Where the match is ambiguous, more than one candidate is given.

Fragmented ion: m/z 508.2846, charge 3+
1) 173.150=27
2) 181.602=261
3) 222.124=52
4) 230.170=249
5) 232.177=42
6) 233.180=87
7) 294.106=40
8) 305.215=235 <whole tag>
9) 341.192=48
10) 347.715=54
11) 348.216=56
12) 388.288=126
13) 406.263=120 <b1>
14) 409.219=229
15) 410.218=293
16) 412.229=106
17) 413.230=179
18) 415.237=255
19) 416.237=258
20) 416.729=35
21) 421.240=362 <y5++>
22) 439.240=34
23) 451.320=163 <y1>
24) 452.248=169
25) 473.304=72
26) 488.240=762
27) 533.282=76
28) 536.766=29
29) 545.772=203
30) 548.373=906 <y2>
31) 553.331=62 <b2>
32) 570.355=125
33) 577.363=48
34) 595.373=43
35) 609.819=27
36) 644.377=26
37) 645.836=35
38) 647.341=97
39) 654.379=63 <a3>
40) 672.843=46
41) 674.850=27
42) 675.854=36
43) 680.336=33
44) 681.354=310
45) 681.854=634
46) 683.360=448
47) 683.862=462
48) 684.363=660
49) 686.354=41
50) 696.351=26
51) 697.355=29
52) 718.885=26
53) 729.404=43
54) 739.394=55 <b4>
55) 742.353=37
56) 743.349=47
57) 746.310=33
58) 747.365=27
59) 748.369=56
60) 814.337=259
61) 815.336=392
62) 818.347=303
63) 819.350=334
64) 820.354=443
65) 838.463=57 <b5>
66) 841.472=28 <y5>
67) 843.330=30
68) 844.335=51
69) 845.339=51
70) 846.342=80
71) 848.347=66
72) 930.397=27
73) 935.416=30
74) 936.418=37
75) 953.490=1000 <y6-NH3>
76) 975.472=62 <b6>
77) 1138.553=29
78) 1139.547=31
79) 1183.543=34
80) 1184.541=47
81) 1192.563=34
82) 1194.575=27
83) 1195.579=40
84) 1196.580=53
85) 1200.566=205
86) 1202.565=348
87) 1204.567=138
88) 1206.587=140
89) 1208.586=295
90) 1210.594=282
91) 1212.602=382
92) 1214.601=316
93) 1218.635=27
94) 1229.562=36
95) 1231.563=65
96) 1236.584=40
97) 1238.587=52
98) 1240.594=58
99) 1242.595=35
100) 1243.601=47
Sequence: (tmtpro)-TFEGVDPK(tmtpro), carrying a sodium ion in place of a proton (+21.982 Da) at an undetermined site (prob. 0.90)
Source protein: Rab GDP dissociation inhibitor beta (Gdi2, Q61598)
Protein positions: 157-164
Organism: Mus musculus

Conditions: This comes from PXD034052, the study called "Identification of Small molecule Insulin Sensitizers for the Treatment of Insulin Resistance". The biological source of the sample is Mus musculus. Sample details: multiplex: pooled TMTpro-16plex channels of mixed experimental conditions. Digestion: trypsin. The fragmentation method was HCD, and the measurements were made on Orbitrap Eclipse.